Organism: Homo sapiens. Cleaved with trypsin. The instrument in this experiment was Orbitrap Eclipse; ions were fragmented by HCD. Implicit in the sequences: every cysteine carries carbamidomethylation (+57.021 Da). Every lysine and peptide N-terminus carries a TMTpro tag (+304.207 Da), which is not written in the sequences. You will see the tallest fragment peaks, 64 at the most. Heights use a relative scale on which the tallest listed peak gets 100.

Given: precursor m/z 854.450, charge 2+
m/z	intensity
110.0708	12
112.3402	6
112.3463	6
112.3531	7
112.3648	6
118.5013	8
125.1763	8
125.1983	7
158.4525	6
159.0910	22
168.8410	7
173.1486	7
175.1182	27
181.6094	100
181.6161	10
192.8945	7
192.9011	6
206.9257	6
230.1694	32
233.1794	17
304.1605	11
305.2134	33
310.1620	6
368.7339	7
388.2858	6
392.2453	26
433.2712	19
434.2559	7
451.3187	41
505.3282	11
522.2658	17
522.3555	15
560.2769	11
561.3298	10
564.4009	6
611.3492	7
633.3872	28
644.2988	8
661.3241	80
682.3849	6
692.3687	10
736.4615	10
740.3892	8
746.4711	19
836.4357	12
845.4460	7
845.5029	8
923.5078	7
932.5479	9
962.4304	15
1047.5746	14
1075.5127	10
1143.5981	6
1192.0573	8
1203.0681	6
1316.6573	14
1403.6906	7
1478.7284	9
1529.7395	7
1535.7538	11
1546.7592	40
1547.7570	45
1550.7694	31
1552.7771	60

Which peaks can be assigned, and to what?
{"y1+ +R": 175.1182, "y2+ +E": 304.1605, "y5+ +AGQ": 560.2769, "y6+ +T": 661.3241, "y8+ +WD": 962.4304, "y9+ +L": 1075.5127, "y11+ +LQ": 1316.6573, "b1+ +S": 392.2453, "b2+ +L": 505.3282, "b3+ +Q": 633.3872, "b4+ +L": 746.4711, "b5+ +W": 932.5479, "b6+ +D": 1047.5746, "y6-NH3+": 644.2988, "p-H2O++": 845.4460, "Imm-W": 159.0910, "intact tag": 305.2134}

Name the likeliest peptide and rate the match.
SLQLWDTAGQER, probability 99%

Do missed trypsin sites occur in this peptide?
Zero missed sites.

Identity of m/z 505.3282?
The ion at m/z 505.3282 is b2+, corresponding to the first 2 residues (SL), charge 1+.

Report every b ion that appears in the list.
b1, b2, b3, b4, b5 and b6.